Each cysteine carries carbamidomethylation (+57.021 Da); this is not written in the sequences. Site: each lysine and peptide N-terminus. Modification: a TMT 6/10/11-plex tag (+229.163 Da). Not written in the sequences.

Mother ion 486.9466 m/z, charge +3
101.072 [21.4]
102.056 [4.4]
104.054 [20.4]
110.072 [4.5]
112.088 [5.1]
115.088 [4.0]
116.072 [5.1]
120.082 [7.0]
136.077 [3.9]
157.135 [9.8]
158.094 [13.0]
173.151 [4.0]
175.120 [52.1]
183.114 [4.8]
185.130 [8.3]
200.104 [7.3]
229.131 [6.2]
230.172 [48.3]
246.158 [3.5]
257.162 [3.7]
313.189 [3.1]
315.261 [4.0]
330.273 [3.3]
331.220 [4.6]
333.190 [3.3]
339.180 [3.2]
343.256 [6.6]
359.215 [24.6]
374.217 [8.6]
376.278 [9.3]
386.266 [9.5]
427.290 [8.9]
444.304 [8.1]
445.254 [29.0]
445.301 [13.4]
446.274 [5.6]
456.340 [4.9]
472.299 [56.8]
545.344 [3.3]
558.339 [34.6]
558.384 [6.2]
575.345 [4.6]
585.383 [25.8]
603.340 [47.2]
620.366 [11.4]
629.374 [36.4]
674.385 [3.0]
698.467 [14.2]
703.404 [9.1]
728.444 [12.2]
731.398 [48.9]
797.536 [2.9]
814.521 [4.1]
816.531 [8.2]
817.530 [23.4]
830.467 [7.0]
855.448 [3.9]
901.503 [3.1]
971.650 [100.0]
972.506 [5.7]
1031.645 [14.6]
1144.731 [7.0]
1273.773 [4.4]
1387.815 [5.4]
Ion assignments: 472.299 is b2; 175.120 is y1; 731.398 is b4; 230.172 is whole tag; 603.340 is b3; 629.374 is y6; 558.339 is y5; 445.254 is y4; 359.215 is b1; 101.072 is Q immonium; 104.054 is M immonium; 158.094 is y1-NH3; 728.444 is y7; 157.135 is int(AL-CO); 703.404 is a4; 374.217 is y3; 185.130 is int(AL); 444.304 is a2; 200.104 is int(AQ); 830.467 is b5; 229.131 is y2-NH3; 112.088 is R-NH3 immonium; 575.345 is a3; 331.220 is a1; 102.056 is E immonium; 246.158 is y2; 901.503 is b6; 313.189 is int(LAQ)
Proposed peptide: EIMQVALAQAR [high, 99%]
PTMs: only the fixed ones
Calculated mass: 1457.8227 Da
Precursor error: -3.3 ppm
Bonds covered: 10 of 10
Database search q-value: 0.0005
Protein match: Polyribonucleotide nucleotidyltransferase (pnp, Q0KCT4)
Location: 519-529
Residues whose order the peaks leave open: none

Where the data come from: Organism(s): Cupriavidus necator H16. Recorded for this sample: strain: H16; material: cells. The sample was digested using trypsin. The mass spectrometer used for acquisition was Q Exactive. Peaks come from MaxQuant's processed lists, in which most multiply charged fragments are given as 1+.